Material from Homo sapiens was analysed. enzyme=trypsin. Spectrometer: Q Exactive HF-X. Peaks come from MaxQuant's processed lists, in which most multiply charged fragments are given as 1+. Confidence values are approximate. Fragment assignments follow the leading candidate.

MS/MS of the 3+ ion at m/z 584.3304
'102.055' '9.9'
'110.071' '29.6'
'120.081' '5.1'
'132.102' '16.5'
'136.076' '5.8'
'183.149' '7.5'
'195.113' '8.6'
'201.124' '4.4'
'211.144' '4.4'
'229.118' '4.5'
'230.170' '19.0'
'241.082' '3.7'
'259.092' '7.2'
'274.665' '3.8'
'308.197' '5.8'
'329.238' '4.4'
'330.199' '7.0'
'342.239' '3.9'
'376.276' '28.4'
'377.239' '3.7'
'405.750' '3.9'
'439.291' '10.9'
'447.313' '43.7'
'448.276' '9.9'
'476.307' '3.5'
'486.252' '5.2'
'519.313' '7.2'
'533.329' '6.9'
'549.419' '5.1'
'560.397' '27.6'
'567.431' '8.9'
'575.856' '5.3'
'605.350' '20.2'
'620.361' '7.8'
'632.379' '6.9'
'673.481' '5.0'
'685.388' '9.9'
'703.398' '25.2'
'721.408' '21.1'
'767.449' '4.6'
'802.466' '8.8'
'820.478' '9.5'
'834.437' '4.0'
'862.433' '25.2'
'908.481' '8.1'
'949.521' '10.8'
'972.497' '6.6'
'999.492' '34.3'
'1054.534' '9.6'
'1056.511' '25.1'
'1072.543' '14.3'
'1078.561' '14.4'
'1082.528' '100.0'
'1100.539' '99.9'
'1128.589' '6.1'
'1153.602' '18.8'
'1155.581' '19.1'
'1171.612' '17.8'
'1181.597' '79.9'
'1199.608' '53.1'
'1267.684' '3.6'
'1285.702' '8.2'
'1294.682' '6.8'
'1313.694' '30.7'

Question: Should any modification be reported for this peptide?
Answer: Yes, the peptide bears a TMT 6/10/11-plex tag on the N-terminus and carbamidomethylation on C5.

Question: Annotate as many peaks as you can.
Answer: 1082.528 -> b7-H2O | 1100.539 -> b7 | 1181.597 -> b8-H2O | 1199.608 -> b8 | 999.492 -> b6 | 110.071 -> imm H | 862.433 -> b5 | 605.350 -> b3 | 230.170 -> cleaved tag | 1171.612 -> a8 | 132.102 -> y1 | 1072.543 -> a7 | 439.291 -> y4 | 102.055 -> imm E | 195.113 -> int PP | 183.149 -> int IP-CO | 1294.682 -> b9-H2O | 308.197 -> int IPP | 120.081 -> imm F | 211.144 -> int IP | 201.124 -> int TV | 329.238 -> b1 | 834.437 -> a5 | 342.239 -> y3 | 476.307 -> b2

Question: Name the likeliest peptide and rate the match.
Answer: (tmt)-VFEPC(cam)HTVIPPLL
Reliability: 99%
Other candidates: none close